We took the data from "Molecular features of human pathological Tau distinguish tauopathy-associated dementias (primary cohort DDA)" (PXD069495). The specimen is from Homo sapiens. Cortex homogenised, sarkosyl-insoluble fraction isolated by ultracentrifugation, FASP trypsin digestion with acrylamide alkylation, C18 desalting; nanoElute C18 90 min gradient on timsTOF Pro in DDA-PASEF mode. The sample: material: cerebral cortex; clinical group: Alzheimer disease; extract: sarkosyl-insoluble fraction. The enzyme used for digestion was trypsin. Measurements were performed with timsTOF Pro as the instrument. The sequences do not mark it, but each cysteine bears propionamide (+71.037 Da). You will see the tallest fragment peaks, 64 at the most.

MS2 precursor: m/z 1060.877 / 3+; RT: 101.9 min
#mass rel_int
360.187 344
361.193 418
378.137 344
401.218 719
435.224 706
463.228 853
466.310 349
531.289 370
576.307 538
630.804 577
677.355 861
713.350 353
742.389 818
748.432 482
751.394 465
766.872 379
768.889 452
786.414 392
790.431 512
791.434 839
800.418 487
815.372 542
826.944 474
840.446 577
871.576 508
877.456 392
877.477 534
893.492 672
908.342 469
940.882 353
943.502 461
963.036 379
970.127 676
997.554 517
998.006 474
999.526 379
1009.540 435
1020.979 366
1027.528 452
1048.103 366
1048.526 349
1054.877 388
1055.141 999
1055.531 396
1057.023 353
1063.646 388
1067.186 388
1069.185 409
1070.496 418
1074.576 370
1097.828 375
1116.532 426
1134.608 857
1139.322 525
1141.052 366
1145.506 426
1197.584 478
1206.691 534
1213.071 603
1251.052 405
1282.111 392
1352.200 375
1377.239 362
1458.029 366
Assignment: AVEYLTLSSVASTDVLATVLEEM[+15.9949]PPFPER
Chance of being right: 0.90
Chemical formula: C142H226N32O48S
Monoisotopic mass: 3179.5948 Da
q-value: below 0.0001
Organism: Homo sapiens
Annotation: 401.218 y3; 435.224 a4; 463.228 b4; 576.307 b5; 630.804 y10^2; 677.355 b6; 742.389 y6; 790.431 b7; 877.477 b8; 1054.877 precursor-H2O^3; 1134.608 b11